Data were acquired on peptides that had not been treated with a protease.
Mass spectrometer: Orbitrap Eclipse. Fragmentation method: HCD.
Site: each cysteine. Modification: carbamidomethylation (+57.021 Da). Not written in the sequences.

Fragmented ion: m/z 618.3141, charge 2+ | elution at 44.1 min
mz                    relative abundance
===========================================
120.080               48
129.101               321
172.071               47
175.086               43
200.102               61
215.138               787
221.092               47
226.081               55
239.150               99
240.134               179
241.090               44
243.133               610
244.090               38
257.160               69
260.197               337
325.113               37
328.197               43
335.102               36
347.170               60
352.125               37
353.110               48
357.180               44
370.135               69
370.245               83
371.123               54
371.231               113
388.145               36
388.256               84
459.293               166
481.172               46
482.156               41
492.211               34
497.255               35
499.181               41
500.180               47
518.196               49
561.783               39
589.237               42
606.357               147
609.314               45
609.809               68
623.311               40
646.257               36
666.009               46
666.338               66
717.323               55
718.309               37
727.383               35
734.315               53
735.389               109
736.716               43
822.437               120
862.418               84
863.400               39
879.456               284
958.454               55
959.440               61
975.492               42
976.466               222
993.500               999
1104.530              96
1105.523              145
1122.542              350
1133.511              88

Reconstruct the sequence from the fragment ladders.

The 2+ precursor ion, m/z 618.3141, has neutral mass 1234.614 Da.

For the y series, read from the C-terminus and start from water plus a proton (19.018):
y2 260.197: +241.179 = a gap consistent with K + L/I
y3 388.256: +128.059 = Q
y4 459.293: +71.037 = A
y5 606.357: +147.064 = F
y7 822.437: +216.080 = a gap consistent with D + T, or E + S
y8 879.456: +57.019 = G
y9 993.500: +114.044 = N
y10 1122.542: +129.042 = E
Gap between the last y ion and the whole peptide (MH+): 113.08 = L/I

b ladder (N-terminus first), start = proton (1.007):
b2 243.133: +242.126 = a gap consistent with E + L/I, or K + N
b3 357.180: +114.047 = N
b? 1104.530: +747.350 = unidentified residues
MH+ less water exceeds the last b ion by 113.08, corresponding to L/I

Across the two ladders, b 1104.530 to the complement of y 260.197: 128.10 = K

Together the steps give LENG{216.080}FAQKL, with each open stretch written as its mass. L = Leu or Ile.

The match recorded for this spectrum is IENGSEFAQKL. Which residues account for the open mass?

Gap 216.080 -> SE (216.075)
Peptide mass: 1234.619 Da (calculated).

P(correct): 0.99
Ion assignments: immonium F (120.080) | int(NG) (172.071) | int(AQ) (200.102) | a2 (215.138) | int(EN-H2O) (226.081) | b2 (243.133) | int(EN) (244.090) | int(QK) (257.160) | y2 (260.197) | int(AQK) (328.197) | int(FAQ) (347.170) | b3 (357.180) | y3-H2O (370.245) | y3-NH3 (371.231) | int(ENGS) (388.145) | y3 (388.256) | y4 (459.293) | y9²⁺ (497.255) | y5 (606.357) | precursor-H2O²⁺ (609.314) | precursor-NH3²⁺ (609.809) | y7 (822.437) | y8 (879.456) | y9-H2O (975.492) | y9-NH3 (976.466) | y9 (993.500) | b10 (1104.530) | y10-NH3 (1105.523) | y10 (1122.542)